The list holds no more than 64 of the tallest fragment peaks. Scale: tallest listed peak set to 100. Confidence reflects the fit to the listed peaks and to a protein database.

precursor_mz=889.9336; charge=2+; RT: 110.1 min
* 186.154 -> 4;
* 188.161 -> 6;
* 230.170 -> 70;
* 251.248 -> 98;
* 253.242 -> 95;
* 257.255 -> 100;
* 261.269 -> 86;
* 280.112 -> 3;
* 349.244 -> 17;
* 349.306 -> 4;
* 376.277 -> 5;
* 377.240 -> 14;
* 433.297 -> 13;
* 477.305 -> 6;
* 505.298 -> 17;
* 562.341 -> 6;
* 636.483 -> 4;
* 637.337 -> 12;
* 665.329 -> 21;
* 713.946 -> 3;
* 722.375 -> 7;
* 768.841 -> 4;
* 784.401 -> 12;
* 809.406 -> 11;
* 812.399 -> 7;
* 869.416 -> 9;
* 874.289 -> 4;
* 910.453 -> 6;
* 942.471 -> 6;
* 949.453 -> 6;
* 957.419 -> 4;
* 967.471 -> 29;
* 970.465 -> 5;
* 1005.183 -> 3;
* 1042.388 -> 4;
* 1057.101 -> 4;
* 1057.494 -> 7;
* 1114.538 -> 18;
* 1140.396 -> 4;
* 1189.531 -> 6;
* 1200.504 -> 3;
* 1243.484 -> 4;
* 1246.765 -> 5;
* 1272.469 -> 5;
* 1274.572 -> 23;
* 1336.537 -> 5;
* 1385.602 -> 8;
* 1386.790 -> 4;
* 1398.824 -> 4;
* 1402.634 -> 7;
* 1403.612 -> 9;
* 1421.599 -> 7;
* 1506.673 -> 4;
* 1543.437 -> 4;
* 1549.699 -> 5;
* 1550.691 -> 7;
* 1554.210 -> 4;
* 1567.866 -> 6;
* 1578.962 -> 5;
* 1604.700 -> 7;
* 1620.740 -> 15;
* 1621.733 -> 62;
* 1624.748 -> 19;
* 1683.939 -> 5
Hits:
* [TMT6plex]-FQC[Carbamidomethyl]FGTSC[Carbamidomethyl]EGK[TMT6plex] - high, 99%
Formula: C71[13C]8H121N17[15N]2O23S2; Monoisotopic mass: 1777.8533 Da; Share of listed intensity explained: 35%; Bonds covered: 10 of 10; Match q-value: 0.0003; Organism: Mytilus galloprovincialis; Residues whose order the peaks leave open: none
Matched peaks: y1+ = 376.277; y2+ = 433.297; y3+ = 562.341; y4+ = 722.375; y5+ = 809.406; y6+ = 910.453; y7+ = 967.471; y8+ = 1114.538; y9+ = 1274.572; y10+ = 1402.634; b1+ = 377.240; b2+ = 505.298; b3+ = 665.329; b4+ = 812.399; b5+ = 869.416; b6+ = 970.465; b7+ = 1057.494; y7-H2O+ = 949.453; b8-NH3+ = 1200.504; a1+ = 349.244; a2+ = 477.305; a3+ = 637.337; a4+ = 784.401; a6+ = 942.471; whole tag = 230.170

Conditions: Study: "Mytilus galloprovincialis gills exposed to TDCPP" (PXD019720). Species: Mytilus galloprovincialis. Protease used: trypsin. Instrument of acquisition: LTQ Orbitrap Elite.